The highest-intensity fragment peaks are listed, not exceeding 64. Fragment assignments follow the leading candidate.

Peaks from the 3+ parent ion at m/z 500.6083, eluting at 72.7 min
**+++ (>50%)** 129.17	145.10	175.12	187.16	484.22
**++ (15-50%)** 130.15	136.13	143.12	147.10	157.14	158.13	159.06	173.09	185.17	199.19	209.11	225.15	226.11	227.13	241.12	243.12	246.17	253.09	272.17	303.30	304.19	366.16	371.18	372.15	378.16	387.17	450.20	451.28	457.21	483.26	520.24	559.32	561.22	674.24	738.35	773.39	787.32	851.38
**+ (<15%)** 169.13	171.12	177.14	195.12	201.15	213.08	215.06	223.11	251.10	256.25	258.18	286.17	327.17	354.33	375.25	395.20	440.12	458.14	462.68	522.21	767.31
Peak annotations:
m/z 147.10: y1
m/z 246.17: y2
m/z 173.09: y3^2
m/z 767.31: y7
m/z 522.21: y9^2
m/z 215.06: b2
m/z 457.21: b4
m/z 129.17: y1-H2O
m/z 187.16: a2
m/z 136.13: Imm-Y
Leading candidate: TINKYLGSDYVVK
ID confidence: very high
Lower-ranked matches: none found
Precursor error: -0.0 ppm | Explained intensity: 24% | Bonds covered: 6 of 12 | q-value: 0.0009 | Protein match: DNA topoisomerase 1 (topA, P06612) | Residues: 16-28 | Protein's organism: Escherichia coli | Measured neutral mass: 1498.803 Da | Stretches of unproven order: T1-I2, N3-K4, Y5-L6, G7-Y10

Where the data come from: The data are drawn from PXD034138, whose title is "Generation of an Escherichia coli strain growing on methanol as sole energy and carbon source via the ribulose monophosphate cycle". Sample source (organism): Escherichia coli. The sample: material: cells. The protease here was trypsin. Acquisition was done on Orbitrap Fusion Lumos. Fragment tolerance: 0.5 m/z.